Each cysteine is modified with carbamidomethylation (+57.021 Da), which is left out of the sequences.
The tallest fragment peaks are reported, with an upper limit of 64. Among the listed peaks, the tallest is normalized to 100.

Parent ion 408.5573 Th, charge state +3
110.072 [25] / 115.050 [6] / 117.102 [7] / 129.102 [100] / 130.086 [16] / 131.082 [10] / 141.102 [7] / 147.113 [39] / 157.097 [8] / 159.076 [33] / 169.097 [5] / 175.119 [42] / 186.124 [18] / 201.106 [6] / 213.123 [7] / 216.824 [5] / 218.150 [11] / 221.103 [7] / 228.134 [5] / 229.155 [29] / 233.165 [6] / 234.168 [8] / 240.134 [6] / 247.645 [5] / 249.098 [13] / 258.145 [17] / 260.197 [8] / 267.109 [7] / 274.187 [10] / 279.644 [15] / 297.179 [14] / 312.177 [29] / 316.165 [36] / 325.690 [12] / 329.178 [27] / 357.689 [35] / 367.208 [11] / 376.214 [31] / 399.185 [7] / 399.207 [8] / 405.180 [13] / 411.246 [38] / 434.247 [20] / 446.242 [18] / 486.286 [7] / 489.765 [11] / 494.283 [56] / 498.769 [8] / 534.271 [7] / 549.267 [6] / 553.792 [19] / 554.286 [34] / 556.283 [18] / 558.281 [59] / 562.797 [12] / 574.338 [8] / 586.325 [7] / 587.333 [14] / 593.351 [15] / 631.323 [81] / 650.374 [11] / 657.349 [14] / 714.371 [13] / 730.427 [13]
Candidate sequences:
1) VQEHGVKPMAK, 99%
PTMs: none; Molecular formula: C53H90N16O15S; Monoisotopic mass: 1222.6492 Da; Intensity explained: 31%; Backbone bonds with an ion: 8 of 10; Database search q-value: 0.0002; Neutral mass: 1222.650 Da
Annotated peaks:
110.072: immonium H
129.102: y1-H2O
130.086: y1-NH3
147.113: y1
218.150: y2
228.134: b2
329.178: a3
434.247: y8++
446.242: y4
489.765: y9-H2O++
498.769: y9++
553.792: y10-H2O++
554.286: y10-NH3++
562.797: y10++
574.338: y5
730.427: y7
Probable second peptide in the scan: TGVM(ox)VHR (2+), giving b2 159.076, y1 175.119, b3 258.145, y2 312.177, b4 405.180, y3 411.246, y4 558.281, y5 657.349, y6 714.371

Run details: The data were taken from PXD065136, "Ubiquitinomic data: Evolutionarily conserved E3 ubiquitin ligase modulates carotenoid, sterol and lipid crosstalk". The origin of the sample is Phaffia rhodozyma. The sample: strain: CBS 6938; genotype: wild type; material: cells; time: 12 h culture; extract: K-ε-GG ubiquitin remnant peptide enrichment. Proteins were digested with trypsin. Instrument: Q Exactive HF-X, HCD.